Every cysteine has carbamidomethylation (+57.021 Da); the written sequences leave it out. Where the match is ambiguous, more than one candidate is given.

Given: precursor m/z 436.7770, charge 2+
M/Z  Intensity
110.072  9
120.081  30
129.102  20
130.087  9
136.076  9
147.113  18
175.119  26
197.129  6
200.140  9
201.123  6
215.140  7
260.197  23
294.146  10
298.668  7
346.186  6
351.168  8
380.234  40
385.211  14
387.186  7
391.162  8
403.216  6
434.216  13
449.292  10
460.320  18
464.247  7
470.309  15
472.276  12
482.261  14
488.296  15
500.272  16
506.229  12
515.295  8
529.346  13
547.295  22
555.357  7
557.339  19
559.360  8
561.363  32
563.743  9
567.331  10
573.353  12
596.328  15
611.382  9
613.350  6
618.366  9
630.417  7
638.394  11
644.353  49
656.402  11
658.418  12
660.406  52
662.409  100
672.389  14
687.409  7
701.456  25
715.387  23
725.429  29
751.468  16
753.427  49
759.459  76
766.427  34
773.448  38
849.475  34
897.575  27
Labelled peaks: 129.102 (y1-H2O); 130.087 (y1-NH3); 147.113 (y1); 260.197 (y2); 380.234 (y7²⁺); 387.186 (internal PTTS); 403.216 (internal TTSL); 472.276 (a5); 482.261 (b5-H2O); 500.272 (b5); 561.363 (y5); 613.350 (b6); 662.409 (y6); 759.459 (y7)
Peptide matches:
  LPTTSLIK (99%)
Calculated monoisotopic mass: 871.5379 Da
Precursor mass error: +1.8 ppm
Explained intensity: 32%
Bond coverage: 6 of 7
Protein: arginine--tRNA ligase (PPAR00522_LOCUS6574, A0A6U0UU46)
Neutral mass: 871.539 Da

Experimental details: The sample was sourced from Polytomella sp. SAG 198.80. Conditions of this sample: strain: SAG 198.80; material: cells; medium: HBP medium with butyrate (1 gC/L); time: exponential growth phase. Protein cleavage by trypsin. Data acquired on Q Exactive HF.